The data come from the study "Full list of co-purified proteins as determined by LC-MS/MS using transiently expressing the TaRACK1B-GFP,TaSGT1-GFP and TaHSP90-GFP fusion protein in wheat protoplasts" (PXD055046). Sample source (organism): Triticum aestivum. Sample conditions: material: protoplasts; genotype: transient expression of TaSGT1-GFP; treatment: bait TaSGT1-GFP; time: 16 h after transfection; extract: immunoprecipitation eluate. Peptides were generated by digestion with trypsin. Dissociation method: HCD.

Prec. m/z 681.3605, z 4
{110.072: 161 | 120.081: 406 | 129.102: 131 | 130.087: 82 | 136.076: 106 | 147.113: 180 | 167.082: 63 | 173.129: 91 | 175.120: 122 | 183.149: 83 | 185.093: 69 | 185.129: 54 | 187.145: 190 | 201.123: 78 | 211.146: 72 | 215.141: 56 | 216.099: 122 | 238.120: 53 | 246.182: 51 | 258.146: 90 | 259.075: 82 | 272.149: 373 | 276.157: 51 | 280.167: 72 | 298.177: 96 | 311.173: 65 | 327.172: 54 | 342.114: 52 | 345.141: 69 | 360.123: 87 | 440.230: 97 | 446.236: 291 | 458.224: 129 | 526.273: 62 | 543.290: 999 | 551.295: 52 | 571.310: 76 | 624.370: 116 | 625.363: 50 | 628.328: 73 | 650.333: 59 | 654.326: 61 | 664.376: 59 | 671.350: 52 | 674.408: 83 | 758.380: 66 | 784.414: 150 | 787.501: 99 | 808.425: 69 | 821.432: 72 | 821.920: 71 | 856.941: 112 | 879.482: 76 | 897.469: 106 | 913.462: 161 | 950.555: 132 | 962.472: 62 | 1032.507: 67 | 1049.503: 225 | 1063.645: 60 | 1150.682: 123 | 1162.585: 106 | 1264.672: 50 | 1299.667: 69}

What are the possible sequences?
LSQELGPTALASALAHLSGFSQPPSSR
Probability: 99%

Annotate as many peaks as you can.
110.072 immonium H, 120.081 immonium F, 167.082 internal-PS-H2O, 173.129 a2+, 175.120 y1+, 185.093 internal-PS, 185.129 internal-AL, 201.123 b2+, 216.099 internal-SQ, 258.146 internal-LSG, 272.149 y5++, 311.173 b3-H2O+, 327.172 y6-H2O++, 345.141 internal-SQE, 446.236 y4+, 458.224 b4+, 543.290 y5+, 571.310 b5+, 628.328 b6+, 650.333 y12++, 654.326 y6-NH3+, 671.350 y6+, 758.380 y7+, 808.425 b8-H2O+, 821.432 y16++, 856.941 y17++, 897.469 b9+, 962.472 y9+, 1049.503 y10+, 1162.585 y11+

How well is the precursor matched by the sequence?
Calculation gives m/z 681.3594, hence an error of +1.6 ppm.

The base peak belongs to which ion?
m/z 543.290: y5+, the last 5 residues (PPSSR), charge 1+.

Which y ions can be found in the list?
y1, y4, y5, y6, y7, y9, y10, y11, y12, y16 and y17.

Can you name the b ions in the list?
b2, b4, b5, b6 and b9.